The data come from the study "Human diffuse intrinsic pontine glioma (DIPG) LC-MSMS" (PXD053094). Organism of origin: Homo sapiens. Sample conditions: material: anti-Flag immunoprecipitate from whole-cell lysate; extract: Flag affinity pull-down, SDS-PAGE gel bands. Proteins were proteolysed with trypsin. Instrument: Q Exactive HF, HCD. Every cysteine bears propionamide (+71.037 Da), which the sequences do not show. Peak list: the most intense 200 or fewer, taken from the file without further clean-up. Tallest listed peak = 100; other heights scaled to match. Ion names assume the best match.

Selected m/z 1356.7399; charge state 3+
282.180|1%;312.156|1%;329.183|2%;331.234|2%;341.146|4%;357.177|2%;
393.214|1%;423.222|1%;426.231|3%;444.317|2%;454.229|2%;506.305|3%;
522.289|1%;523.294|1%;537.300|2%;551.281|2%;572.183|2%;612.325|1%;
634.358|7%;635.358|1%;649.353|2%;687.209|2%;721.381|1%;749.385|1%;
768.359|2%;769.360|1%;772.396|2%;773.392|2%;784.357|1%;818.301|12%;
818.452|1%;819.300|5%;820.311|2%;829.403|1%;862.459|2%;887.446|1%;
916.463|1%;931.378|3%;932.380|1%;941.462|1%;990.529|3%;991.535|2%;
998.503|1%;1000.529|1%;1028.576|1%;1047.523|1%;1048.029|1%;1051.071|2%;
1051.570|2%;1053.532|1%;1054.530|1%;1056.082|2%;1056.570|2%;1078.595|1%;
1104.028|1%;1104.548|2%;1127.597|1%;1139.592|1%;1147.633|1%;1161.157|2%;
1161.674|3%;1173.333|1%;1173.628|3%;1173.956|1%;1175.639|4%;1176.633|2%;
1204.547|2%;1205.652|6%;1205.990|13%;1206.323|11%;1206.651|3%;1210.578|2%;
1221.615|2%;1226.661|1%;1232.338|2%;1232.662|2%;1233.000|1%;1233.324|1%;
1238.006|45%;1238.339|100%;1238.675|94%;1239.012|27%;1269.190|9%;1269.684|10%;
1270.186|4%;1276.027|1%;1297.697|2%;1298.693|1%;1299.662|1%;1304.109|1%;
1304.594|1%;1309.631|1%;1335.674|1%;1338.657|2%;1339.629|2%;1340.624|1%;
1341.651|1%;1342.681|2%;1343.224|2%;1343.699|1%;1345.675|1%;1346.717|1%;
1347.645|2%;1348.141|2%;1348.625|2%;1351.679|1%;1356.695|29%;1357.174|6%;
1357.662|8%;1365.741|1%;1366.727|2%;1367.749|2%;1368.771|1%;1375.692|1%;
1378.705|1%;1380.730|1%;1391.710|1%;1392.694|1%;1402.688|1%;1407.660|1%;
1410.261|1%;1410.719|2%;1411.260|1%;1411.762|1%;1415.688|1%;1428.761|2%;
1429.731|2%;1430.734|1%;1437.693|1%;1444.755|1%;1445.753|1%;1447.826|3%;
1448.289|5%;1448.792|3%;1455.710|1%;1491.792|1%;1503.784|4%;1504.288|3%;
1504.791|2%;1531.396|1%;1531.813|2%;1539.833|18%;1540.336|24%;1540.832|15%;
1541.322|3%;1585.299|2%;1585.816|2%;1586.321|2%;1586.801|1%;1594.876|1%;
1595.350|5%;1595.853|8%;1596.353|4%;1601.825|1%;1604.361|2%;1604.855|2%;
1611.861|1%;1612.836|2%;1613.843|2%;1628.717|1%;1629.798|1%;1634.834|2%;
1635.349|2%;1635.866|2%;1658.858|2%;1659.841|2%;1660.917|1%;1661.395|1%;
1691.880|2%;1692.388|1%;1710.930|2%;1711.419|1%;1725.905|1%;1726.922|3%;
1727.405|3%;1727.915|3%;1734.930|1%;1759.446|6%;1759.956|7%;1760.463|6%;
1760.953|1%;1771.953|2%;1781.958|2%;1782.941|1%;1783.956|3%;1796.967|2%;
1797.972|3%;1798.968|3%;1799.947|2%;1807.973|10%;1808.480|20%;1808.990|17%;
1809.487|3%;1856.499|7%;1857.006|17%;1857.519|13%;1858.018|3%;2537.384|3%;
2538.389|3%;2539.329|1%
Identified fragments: y3 at 331.234; y4 at 444.317; y13 at 1391.710; y15 at 1601.825; y17 at 1797.972; y19^2+ at 1051.071; y23 at 2537.384; y23^2+ at 1269.190; y28^2+ at 1539.833; y31^2+ at 1710.930; y32^2+ at 1759.446; y33^2+ at 1807.973; y34^2+ at 1856.499; b4 at 357.177; b5 at 454.229; b6 at 551.281; b8 at 749.385; b9 at 862.459; b10 at 990.529; b15 at 1531.813; b17 at 1725.905; y7-NH3 at 818.452; y29-H2O^2+ at 1594.876; y29-NH3^2+ at 1595.350; b14-H2O at 1366.727; b16-NH3 at 1611.861; b21-NH3^2+ at 1127.597; b22-H2O^2+ at 1175.639; a4 at 329.183; a5 at 426.231; ALP internal at 282.180; PPPT internal at 393.214; PPTLQ internal at 537.300; PPPTLQ internal at 634.358; PPPTLQ internal isotope at 635.358; b10 isotope at 991.535; y19^2+ isotope at 1051.570; y23^2+ isotope at 1269.684; y23^2+ 2nd isotope at 1270.186; y28^2+ isotope at 1540.336; y28^2+ 2nd isotope at 1540.832; y28^2+ 3rd isotope at 1541.322; y29-NH3^2+ isotope at 1595.853; y29-NH3^2+ 2nd isotope at 1596.353; y31^2+ isotope at 1711.419; y32^2+ isotope at 1759.956; y32^2+ 2nd isotope at 1760.463; y32^2+ 3rd isotope at 1760.953; y17 isotope at 1798.968; y33^2+ isotope at 1808.480; y33^2+ 2nd isotope at 1808.990; y33^2+ 3rd isotope at 1809.487; y34^2+ isotope at 1857.006; y34^2+ 2nd isotope at 1857.519; y34^2+ 3rd isotope at 1858.018; y23 isotope at 2538.389
Sequence: GDALPPPTLQPSPLFPPLEFRPVPLPSGEEGEYVLALK
Assignment confidence: good, 90%
Modified residues: none | Formula: C192H295N43O54 | Monoisotopic mass: 4067.1660 Da | Explained intensity: 33% | Bond coverage: 15 of 37 | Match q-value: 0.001